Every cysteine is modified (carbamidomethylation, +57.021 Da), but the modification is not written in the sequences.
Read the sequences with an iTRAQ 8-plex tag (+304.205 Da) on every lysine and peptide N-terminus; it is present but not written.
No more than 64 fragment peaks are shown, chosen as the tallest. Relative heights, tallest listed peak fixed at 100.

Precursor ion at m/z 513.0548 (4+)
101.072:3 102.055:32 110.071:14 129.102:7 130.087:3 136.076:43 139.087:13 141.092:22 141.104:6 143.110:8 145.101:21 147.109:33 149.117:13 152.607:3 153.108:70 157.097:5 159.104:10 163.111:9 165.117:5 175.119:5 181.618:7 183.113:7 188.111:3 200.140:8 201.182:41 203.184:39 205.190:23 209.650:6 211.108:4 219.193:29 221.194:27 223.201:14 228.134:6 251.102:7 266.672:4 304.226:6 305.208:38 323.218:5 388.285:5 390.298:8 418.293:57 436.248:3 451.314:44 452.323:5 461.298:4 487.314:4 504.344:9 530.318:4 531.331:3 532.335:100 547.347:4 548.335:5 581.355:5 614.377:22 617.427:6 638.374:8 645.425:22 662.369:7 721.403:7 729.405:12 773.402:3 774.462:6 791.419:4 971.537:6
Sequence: LNLENKDYK
Posterior probability: 0.99
Also possible: none close
Share of listed intensity explained: 44% | Backbone bonds with an ion: 8 of 8 | Taxon: Capra hircus | Observed mass: 2048.190 Da | Order not shown by the fragments: none
Annotation: y1 +K at 451.314; y2 +Y at 614.377; y3 +D at 729.405; y4(2+) +K at 581.355; y5(2+) +N at 638.374; b1 +L at 418.293; b2 +N at 532.335; b3 +L at 645.425; b4 +E at 774.462; a1 at 390.298; a2 at 504.344; a3 at 617.427; NKD internal at 662.369; ENKD internal at 791.419; E immonium at 102.055; Y immonium at 136.076; tag ion at 305.208

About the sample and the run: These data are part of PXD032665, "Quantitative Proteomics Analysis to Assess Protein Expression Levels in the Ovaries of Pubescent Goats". This one is from Capra hircus. Conditions of this sample: strain: Anhui white goat; material: ovary; itraq mix: prepubertal and pubertal ovaries. For digestion, trypsin was used. Recorded on Q Exactive HF.